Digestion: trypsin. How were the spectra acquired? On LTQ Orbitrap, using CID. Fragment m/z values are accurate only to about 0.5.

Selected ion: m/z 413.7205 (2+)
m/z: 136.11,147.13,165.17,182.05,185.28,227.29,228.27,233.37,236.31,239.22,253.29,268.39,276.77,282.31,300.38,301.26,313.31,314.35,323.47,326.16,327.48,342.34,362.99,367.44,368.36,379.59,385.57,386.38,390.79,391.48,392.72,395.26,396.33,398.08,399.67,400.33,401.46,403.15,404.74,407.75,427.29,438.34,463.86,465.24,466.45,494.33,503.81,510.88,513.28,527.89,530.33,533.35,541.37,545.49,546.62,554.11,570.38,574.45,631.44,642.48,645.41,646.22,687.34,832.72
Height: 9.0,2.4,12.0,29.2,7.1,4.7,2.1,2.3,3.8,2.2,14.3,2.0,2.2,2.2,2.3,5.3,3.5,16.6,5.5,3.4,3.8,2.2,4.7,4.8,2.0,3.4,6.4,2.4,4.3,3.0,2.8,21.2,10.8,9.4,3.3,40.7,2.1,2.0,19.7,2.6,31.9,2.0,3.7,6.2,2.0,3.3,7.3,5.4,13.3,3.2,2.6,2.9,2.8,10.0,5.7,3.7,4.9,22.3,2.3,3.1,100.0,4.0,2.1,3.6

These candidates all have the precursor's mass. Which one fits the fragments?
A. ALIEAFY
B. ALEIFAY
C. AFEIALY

Option B: ALEIFAY. Count of matched b and y ions: 6 for A, 10 for B and 2 for C.

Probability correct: 0.98
Explained peaks: 136.11 is immonium Y, 165.17 is y_1-NH3, 182.05 is y_1, 185.28 is b_2, 253.29 is y_2, 314.35 is b_3, 400.33 is y_3, 401.46 is y_3 13C, 404.74 is prec-H2O(2+), 427.29 is b_4, 513.28 is y_4, 574.45 is b_5, 642.48 is y_5, 645.41 is b_6, 646.22 is b_6 13C